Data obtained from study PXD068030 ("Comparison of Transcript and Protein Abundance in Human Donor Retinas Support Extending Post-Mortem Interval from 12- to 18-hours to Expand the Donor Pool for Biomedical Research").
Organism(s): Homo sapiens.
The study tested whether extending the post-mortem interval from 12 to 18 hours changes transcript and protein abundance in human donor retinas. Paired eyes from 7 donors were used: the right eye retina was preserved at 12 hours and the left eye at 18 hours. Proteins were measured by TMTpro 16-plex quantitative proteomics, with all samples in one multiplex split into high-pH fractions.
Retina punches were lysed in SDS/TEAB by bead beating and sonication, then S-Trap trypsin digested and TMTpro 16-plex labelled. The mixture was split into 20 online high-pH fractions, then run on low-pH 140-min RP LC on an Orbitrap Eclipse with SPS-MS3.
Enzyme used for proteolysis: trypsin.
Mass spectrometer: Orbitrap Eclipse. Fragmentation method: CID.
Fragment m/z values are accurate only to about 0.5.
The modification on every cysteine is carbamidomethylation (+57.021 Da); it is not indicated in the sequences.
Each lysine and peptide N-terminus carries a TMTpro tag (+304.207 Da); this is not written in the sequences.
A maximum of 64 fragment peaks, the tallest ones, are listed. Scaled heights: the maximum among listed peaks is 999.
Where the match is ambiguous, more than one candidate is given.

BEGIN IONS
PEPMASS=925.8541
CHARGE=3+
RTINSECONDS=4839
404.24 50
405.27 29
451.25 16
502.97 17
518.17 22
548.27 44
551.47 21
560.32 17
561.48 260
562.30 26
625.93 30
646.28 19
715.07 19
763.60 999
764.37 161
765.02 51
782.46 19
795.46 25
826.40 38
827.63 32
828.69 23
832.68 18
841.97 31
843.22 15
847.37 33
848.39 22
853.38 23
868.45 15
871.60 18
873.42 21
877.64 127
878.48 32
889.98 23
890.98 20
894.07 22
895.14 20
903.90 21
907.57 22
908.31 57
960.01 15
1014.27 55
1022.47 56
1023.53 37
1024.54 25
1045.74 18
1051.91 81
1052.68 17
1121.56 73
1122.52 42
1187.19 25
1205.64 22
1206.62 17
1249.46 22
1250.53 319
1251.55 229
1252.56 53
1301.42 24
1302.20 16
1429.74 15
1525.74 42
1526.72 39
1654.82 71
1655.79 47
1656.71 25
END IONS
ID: VPPPPETPMPPPLPPTPDQVIVR, probability 0.90
PTMs: only the fixed ones
Chemical formula: C123[13C]7H208N28[15N]2O34S
Precursor mass error: +1.4 ppm
Bonds covered: 5 of 22
Protein match: Splicing factor 3A subunit 1 (SF3A1, Q15459)
Residues: 368-390
Protein's organism: Homo sapiens
Neutral mass: 2774.540 Da
Assignments: 404.24 b1, 561.48 y10 2+, 763.60 y14 2+, 826.40 y7, 877.64 y16 2+, 1022.47 b7, 1023.53 b7 13C, 1121.56 y10, 1122.52 y10 13C, 1250.53 b9, 1525.74 y14, 1526.72 y14 13C, 1654.82 b13, 1655.79 b13 13C